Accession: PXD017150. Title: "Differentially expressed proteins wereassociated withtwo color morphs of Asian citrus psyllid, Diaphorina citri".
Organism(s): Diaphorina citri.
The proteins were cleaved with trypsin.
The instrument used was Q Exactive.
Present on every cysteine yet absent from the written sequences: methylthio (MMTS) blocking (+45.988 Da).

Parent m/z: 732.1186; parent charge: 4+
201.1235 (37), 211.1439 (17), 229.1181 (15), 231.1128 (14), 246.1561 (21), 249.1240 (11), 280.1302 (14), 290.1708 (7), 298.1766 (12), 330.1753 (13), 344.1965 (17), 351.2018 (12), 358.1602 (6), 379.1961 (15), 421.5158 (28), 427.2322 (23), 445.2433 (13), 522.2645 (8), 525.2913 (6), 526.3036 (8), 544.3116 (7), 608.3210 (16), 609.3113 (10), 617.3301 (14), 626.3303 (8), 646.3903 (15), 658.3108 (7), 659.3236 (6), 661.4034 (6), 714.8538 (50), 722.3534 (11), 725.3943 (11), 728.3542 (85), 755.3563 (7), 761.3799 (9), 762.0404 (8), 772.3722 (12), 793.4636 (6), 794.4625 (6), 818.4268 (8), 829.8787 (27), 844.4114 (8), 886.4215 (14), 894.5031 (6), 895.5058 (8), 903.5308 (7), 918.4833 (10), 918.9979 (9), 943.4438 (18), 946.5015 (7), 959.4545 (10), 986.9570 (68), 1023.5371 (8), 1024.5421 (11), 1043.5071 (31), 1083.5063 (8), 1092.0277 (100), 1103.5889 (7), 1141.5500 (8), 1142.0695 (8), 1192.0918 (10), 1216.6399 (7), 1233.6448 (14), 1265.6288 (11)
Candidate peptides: {"QAPVFTVPLSNIDDLREGENAHFEAR": 0.99}
Mods: none
Theoretical neutral mass: 2924.4417 Da
Matched intensity: 70%
Cleavages seen: 16 of 25
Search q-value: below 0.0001
Source protein: LOW QUALITY PROTEIN: titin (LOC103524768, A0A3Q0IN52)
Order taken from the database: Q1-V4, R16-E19, N20-A21, F23-E24, A25-R26
Interpreted peaks:
201.1235 37 int(TV)
211.1439 17 int(PL)
229.1181 15 int(ID)
231.1128 14 int(FT-H2O)
246.1561 21 y2
249.1240 11 int(FT)
280.1302 14 b3-NH3
290.1708 7 ?
298.1766 12 int(TVP)
330.1753 13 ?
344.1965 17 int(PVF)
351.2018 12 ?
358.1602 6 ?
379.1961 15 b4-NH3
421.5158 28 ?
427.2322 23 ?
445.2433 13 int(PVFT)
522.2645 8 y4
525.2913 6 b5-H2O
526.3036 8 ?
544.3116 7 int(PVFTV)
608.3210 16 ?
609.3113 10 ?
617.3301 14 ?
626.3303 8 b6-H2O
646.3903 15 ?
658.3108 7 y11²⁺
659.3236 6 y5
661.4034 6 ?
714.8538 50 y12²⁺
722.3534 11 ?
725.3943 11 b7-H2O
728.3542 85 y19³⁺
755.3563 7 ?
761.3799 9 y20³⁺
762.0404 8 ?
772.3722 12 y13²⁺
793.4636 6 ?
794.4625 6 ?
818.4268 8 ?
829.8787 27 y14²⁺
844.4114 8 y7
886.4215 14 y15²⁺
894.5031 6 ?
895.5058 8 ?
903.5308 7 ?
918.4833 10 ?
918.9979 9 ?
943.4438 18 y16²⁺
946.5015 7 ?
959.4545 10 ?
986.9570 68 y17²⁺
1023.5371 8 b10-NH3
1024.5421 11 ?
1043.5071 31 y18²⁺
1083.5063 8 y19-NH3²⁺
1092.0277 100 y19²⁺
1103.5889 7 ?
1141.5500 8 y20²⁺
1142.0695 8 ?
1192.0918 10 y21²⁺
1216.6399 7 ?
1233.6448 14 ?
1265.6288 11 y22²⁺